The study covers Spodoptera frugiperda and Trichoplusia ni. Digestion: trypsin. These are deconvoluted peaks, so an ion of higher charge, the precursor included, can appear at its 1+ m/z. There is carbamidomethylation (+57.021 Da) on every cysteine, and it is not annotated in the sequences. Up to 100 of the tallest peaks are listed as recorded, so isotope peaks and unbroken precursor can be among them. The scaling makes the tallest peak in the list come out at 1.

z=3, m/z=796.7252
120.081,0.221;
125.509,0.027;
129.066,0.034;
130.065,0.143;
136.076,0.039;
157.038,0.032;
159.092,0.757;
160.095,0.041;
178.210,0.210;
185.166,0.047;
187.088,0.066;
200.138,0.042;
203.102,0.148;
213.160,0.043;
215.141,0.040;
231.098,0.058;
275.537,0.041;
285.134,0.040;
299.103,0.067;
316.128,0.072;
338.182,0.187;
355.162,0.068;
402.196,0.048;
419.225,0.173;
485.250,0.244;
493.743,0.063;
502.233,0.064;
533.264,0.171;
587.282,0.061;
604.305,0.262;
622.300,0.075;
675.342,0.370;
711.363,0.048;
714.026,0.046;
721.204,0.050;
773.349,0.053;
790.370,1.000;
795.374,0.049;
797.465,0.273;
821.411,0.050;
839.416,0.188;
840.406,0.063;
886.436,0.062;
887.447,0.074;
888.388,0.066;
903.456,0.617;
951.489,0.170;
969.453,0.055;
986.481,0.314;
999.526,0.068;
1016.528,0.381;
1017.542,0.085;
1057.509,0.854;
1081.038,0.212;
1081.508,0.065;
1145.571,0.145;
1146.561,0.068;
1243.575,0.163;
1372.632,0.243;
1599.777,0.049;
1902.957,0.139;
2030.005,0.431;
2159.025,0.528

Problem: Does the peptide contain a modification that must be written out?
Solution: No, none.

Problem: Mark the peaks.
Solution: 419.225: y4; 533.264: y5 +N; 604.305: y6 +A; 675.342: y7 +A; 790.370: y8 +D; 903.456: y9 +L; 1016.528: y10 +L; 1145.571: y11 +E; 338.182: b3 +TVH; 485.250: b4 +F; 839.416: b7 +PEQ; 986.481: b8 +F; 493.743: b8^2+; 1057.509: b9 +A; 1243.575: b10 +W; 622.300: b10^2+; 1372.632: b11 +E; 402.196: y4-NH3; 587.282: y6-NH3; 773.349: y8-NH3; 886.436: y9-NH3; 999.526: y10-NH3; 969.453: b8-NH3; 285.134: internal HF; 316.128: internal WE; 355.162: internal PEQ; 502.233: internal FPEQ; 120.081: imm. F; 159.092: imm. W; 160.095: imm. W M+1

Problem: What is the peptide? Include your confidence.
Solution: TVHFPEQFAWELLDAANNTGK (high)

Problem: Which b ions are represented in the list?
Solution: b3, b4, b7, b8, b9, b10 and b11.

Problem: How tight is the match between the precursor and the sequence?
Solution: The calculated m/z is 796.7255, so the error is -0.4 ppm.

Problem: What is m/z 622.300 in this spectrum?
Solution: m/z 622.300 is assigned as b10^2+, that is, the first 10 residues (TVHFPEQFAW), charge 2+.

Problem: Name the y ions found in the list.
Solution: y4, y5, y6, y7, y8, y9, y10 and y11.